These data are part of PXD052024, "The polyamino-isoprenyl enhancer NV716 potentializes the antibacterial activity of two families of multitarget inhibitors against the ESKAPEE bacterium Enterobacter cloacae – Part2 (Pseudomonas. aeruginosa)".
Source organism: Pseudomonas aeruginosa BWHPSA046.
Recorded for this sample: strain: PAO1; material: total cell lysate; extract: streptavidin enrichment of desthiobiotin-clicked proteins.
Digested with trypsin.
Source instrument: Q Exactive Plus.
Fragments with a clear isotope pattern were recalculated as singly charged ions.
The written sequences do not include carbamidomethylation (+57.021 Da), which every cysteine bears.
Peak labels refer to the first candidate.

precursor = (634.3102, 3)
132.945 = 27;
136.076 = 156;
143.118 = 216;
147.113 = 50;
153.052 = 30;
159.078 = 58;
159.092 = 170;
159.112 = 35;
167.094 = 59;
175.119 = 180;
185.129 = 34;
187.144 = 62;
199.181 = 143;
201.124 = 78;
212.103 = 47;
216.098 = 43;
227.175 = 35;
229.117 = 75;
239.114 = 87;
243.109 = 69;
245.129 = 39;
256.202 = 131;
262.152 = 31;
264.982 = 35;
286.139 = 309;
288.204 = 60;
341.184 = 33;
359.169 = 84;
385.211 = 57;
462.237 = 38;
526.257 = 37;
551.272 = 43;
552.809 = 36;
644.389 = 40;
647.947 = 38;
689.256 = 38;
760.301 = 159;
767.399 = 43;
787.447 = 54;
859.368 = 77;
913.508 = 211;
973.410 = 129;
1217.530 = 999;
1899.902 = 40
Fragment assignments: 175.119 y1 +R | 689.256 y5 | 760.301 y6 +A | 859.368 y7 +V | 973.410 y8 +N | 1217.530 y10 +PF | 286.139 b3 +IGD | 143.118 a2 | 201.124 int. DL-CO | 229.117 int. DL | 245.129 int. PF | 359.169 int. PFN | 385.211 int. GDLV
Candidate peptides:
#1 IGDLVSVPFNVACGHCR 90%
Modifications: only the fixed ones; Elemental formula: C81H129N25O24S2; Theoretical neutral mass: 1899.9084 Da; Mass error: +0.2 ppm; From protein: Glutathione-independent formaldehyde dehydrogenase (fdhA, Q9HTE3); Protein positions: 86-102; Organism: Pseudomonas aeruginosa; Order not shown by the fragments: I1-D3, L4-V7, P8-F9, C13-C16